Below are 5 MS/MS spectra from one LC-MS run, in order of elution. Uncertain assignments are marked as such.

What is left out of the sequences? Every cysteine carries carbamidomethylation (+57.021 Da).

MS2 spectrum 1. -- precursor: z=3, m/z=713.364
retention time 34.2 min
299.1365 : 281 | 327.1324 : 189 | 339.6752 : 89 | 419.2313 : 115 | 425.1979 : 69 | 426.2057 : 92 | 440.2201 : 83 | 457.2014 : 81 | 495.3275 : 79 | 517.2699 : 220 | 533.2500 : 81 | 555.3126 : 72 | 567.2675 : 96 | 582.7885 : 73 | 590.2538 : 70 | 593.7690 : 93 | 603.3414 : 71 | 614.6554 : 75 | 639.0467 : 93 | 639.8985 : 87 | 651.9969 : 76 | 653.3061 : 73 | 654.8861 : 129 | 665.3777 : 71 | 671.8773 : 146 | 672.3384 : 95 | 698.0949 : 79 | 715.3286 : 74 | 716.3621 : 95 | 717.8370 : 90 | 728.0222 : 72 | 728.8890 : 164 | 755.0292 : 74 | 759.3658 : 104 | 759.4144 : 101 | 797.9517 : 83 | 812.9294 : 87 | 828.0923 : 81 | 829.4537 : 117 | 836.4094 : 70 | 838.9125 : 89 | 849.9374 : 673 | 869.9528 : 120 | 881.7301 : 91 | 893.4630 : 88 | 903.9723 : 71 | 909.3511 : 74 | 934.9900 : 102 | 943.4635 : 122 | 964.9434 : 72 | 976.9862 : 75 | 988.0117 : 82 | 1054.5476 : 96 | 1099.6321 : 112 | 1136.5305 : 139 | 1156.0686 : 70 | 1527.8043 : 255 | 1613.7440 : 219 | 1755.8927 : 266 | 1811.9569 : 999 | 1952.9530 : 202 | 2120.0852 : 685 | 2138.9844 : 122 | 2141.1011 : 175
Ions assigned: 517.2699: y(5); 829.4537: y(9); 1099.6321: y(12); 728.8890: y(15)++; 1527.8043: y(16); 849.9374: y(18)++; 1811.9569: y(19); 988.0117: y(20)++; 327.1324: b(2); 440.2201: b(3); 909.3511: b(8)-NH3; 717.8370: b(14)-NH3++; 299.1365: a(2)
ID: YYLGNADEIAAKAAAVANQGK
Confidence: 90%
Alternative assignments: -
Calculated monoisotopic mass: 2137.0804 Da
Intensity explained: 37%
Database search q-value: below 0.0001
Neutral mass: 2137.070 Da

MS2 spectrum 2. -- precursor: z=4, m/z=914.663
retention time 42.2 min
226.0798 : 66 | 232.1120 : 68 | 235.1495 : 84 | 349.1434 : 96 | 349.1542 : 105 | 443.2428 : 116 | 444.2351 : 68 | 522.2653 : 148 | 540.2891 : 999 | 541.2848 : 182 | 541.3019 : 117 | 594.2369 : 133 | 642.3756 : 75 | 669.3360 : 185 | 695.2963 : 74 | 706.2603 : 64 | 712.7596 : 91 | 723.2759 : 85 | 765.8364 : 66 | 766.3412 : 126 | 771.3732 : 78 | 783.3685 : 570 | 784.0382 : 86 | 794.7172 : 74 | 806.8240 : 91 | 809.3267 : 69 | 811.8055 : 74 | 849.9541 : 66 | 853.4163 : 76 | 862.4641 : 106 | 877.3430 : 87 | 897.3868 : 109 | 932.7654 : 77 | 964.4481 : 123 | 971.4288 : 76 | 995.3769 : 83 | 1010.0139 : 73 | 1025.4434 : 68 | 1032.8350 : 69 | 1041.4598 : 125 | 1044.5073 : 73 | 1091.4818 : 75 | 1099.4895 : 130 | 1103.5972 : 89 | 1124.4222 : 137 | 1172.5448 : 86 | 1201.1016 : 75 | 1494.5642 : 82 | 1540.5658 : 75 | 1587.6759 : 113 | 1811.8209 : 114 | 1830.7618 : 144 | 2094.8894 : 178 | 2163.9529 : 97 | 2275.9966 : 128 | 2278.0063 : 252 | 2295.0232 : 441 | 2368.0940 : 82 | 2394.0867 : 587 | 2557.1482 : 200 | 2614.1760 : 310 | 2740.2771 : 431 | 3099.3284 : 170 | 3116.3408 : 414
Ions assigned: 443.2428: y(4); 540.2891: y(5); 669.3360: y(6); 783.3685: y(7); 1099.4895: y(10); 1540.5658: b(13); 2094.8894: b(18); 1091.4818: b(19)++; 2295.0232: b(20); 2394.0867: b(21); 2557.1482: b(22); 2614.1760: b(23); 3116.3408: b(27); 766.3412: y(7)-NH3; 897.3868: y(8)-NH3; 1025.4434: y(9)-NH3; 811.8055: b(14)-NH3++; 2163.9529: b(19)-H2O; 2278.0063: b(20)-NH3; 3099.3284: b(27)-NH3
ID: EGNDFYHEMTDSNVIDKVSLVYGQMNEPPGNR
Confidence: 90%
Alternative assignments: -
Calculated monoisotopic mass: 3654.6355 Da
Intensity explained: 54%
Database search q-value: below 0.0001
Neutral mass: 3654.623 Da

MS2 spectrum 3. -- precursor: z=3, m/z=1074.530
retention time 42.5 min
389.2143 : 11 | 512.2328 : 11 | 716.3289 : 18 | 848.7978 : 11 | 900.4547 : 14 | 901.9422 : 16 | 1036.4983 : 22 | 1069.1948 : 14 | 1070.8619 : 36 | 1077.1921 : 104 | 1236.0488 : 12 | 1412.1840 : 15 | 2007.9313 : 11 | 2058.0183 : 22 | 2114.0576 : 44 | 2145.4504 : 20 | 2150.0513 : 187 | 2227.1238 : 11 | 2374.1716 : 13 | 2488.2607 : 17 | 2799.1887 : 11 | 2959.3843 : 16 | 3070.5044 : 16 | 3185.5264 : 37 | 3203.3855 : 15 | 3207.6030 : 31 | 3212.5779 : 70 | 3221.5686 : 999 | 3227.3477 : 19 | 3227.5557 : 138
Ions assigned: 389.2143: y(4); 900.4547: y(19)++; 2114.0576: y(23); 2227.1238: y(24); 2374.1716: y(25); 2488.2607: y(26); 512.2328: b(5)-H2O; 716.3289: b(7)-H2O; 3221.5686: parent
ID: ELSAEGFNFIGTGVSGGEEGALKGPSIMPGGQK
Confidence: 60%
Alternative assignments: -
Neutral mass: 3220.568 Da

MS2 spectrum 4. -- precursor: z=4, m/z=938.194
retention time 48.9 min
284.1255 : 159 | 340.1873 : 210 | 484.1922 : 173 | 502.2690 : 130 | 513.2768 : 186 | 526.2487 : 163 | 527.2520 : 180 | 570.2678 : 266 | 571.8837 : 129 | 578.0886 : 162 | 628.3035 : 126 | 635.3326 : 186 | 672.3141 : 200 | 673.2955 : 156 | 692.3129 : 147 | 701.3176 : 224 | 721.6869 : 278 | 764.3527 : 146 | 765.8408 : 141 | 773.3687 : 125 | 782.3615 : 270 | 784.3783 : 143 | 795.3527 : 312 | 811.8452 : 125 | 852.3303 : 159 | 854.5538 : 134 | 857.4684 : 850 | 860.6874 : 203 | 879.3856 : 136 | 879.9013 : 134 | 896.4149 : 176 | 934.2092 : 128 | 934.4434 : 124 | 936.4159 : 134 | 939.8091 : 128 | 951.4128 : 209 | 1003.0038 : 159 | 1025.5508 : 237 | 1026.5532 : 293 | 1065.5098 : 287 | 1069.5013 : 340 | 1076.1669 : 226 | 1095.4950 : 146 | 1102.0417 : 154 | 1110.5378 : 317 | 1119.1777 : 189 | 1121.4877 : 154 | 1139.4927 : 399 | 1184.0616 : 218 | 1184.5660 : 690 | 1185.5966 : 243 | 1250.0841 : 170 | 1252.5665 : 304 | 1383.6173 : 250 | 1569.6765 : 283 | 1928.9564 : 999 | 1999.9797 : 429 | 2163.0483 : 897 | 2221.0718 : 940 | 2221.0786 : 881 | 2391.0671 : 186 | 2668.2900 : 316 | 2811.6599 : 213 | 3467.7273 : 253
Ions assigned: 857.4684: y(7); 1025.5508: y(9); 513.2768: y(9)++; 635.3326: y(11)++; 1928.9564: y(17); 1999.9797: y(18); 2163.0483: y(19); 721.6869: y(19)+++; 1110.5378: y(20)++; 1184.0616: y(21)++; 2668.2900: y(24); 284.1255: b(3); 526.2487: b(5); 782.3615: b(8); 1139.4927: b(12); 1252.5665: b(13); 1383.6173: b(14); 1102.0417: y(20)-NH3++; 764.3527: b(8)-H2O; 936.4159: b(10)-H2O; 1121.4877: b(12)-H2O; 1569.6765: b(16)-H2O; 340.1873: PLE internal; 1026.5532: y(9) M+1
ID: ADPLEQGAGDQGLMFGYATNETDVLMPAPITYAHR
Confidence: 90%
Alternative assignments: -
Calculated monoisotopic mass: 3748.7501 Da
Intensity explained: 46%
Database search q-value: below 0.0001
Neutral mass: 3748.747 Da

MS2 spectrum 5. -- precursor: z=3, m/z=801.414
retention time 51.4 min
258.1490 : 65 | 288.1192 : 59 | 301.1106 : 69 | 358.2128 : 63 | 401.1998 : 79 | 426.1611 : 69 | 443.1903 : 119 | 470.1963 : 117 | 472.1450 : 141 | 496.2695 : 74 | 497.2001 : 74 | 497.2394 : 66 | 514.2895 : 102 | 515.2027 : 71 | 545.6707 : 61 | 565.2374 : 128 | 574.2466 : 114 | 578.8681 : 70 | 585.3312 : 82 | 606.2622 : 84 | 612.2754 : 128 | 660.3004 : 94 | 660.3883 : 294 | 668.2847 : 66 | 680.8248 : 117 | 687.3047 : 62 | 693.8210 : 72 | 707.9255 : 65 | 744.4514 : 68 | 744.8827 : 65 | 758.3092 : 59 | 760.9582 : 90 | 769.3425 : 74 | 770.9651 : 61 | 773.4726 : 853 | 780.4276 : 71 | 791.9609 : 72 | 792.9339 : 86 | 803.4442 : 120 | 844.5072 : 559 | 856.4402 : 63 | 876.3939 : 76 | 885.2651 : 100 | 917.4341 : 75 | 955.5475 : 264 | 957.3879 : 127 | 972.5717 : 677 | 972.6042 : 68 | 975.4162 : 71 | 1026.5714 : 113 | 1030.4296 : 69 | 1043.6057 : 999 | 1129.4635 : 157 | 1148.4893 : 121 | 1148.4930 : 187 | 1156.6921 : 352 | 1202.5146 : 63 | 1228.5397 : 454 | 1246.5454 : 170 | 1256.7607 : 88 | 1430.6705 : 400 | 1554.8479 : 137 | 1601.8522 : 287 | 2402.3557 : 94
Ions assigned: 660.3883: y(6); 773.4726: y(7); 844.5072: y(8); 972.5717: y(9); 1043.6057: y(10); 1156.6921: y(11); 301.1106: b(3); 443.1903: b(5); 975.4162: b(11); 1246.5454: b(14); 1430.6705: b(16); 955.5475: y(9)-NH3; 1026.5714: y(10)-NH3; 426.1611: b(5)-NH3; 957.3879: b(11)-H2O; 1129.4635: b(13)-H2O; 1228.5397: b(14)-H2O; 288.1192: TEG internal; 401.1998: ITEG internal
ID: ANDAAGDGTTTATVLAQAIITEGLK
Confidence: 90%
Alternative assignments: -
Calculated monoisotopic mass: 2401.2336 Da
Intensity explained: 59%
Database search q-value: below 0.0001
Neutral mass: 2401.220 Da

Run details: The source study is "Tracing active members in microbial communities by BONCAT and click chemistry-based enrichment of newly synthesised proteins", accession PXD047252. Species in the dataset: Saccharomyces cerevisiae and Escherichia coli str. K-12 substr. W3110. The study develops a workflow to enrich newly synthesised proteins labelled by BONCAT (azidohomoalanine) using click chemistry and streptavidin affinity capture for metaproteomics. It was tested on a mixture of AHA-labelled E. coli shifted from glucose to lactose and unlabelled yeast. It was then applied to a laboratory biogas reactor community shifted from glucose to ethanol. Conditions of this sample: extract: newly synthesised protein eluate (amino acid-blocked streptavidin beads). The digest was prepared with trypsin. Mass spectrometer used: Bruker Daltonics timsTOF series.